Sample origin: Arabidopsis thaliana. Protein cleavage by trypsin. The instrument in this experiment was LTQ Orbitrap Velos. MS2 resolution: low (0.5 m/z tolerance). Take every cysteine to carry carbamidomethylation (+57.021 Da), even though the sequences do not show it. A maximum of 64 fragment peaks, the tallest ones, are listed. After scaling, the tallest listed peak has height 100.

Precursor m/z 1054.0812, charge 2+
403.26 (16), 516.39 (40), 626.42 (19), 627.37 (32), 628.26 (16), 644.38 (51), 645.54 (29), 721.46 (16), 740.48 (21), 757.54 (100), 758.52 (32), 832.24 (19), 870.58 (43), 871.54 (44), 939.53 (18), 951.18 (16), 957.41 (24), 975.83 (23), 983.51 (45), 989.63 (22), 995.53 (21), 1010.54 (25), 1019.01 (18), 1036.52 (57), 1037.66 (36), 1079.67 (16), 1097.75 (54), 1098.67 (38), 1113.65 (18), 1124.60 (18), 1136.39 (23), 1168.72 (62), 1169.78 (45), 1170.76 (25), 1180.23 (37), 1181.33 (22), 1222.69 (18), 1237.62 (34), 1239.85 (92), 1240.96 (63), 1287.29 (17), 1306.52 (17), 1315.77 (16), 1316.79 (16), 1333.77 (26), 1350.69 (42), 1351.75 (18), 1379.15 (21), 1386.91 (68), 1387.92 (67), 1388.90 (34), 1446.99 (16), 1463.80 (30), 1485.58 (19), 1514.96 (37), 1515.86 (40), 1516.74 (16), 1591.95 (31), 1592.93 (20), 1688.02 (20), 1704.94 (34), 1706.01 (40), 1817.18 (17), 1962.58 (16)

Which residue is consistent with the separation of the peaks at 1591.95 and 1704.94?
The gap equals 112.99 and corresponds to leucine or isoleucine (L/I), which has a residue mass of 113.08.

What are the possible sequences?
1) YQSTLQFAANLLLQIQQK (0.99)

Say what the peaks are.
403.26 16 y3
516.39 40 y4
626.42 19 y5-H2O
627.37 32 y5-NH3
628.26 16 y5-NH3 iso1
644.38 51 y5
645.54 29 ?
721.46 16 b6
740.48 21 y6-NH3
757.54 100 y6
758.52 32 y6 iso1
832.24 19 ?
870.58 43 y7
871.54 44 ?
939.53 18 b8
951.18 16 ?
957.41 24 ?
975.83 23 ?
983.51 45 y8
989.63 22 ?
995.53 21 ?
1010.54 25 b9
1019.01 18 ?
1036.52 57 ?
1037.66 36 ?
1079.67 16 y9-H2O
1097.75 54 y9
1098.67 38 y9 iso1
1113.65 18 ?
1124.60 18 b10
1136.39 23 ?
1168.72 62 y10
1169.78 45 y10 iso1
1170.76 25 ?
1180.23 37 ?
1181.33 22 ?
1222.69 18 y11-NH3
1237.62 34 b11
1239.85 92 y11
1240.96 63 y11 iso1
1287.29 17 ?
1306.52 17 ?
1315.77 16 ?
1316.79 16 ?
1333.77 26 b12-NH3
1350.69 42 b12
1351.75 18 b12 iso1
1379.15 21 ?
1386.91 68 y12
1387.92 67 y12 iso1
1388.90 34 ?
1446.99 16 ?
1463.80 30 b13
1485.58 19 ?
1514.96 37 y13
1515.86 40 y13 iso1
1516.74 16 ?
1591.95 31 b14
1592.93 20 b14 iso1
1688.02 20 b15-NH3
1704.94 34 b15
1706.01 40 b15 iso1
1817.18 17 ?
1962.58 16 ?

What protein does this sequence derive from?
Flowering time control protein FPA (FPA, Q8LPQ9), residues 870 to 887; the same sequence is also encoded elsewhere (other genes: 4).

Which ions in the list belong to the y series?
y3, y4, y5, y6, y7, y8, y9, y10, y11, y12 and y13.

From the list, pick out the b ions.
b6, b8, b9, b10, b11, b12, b13, b14 and b15.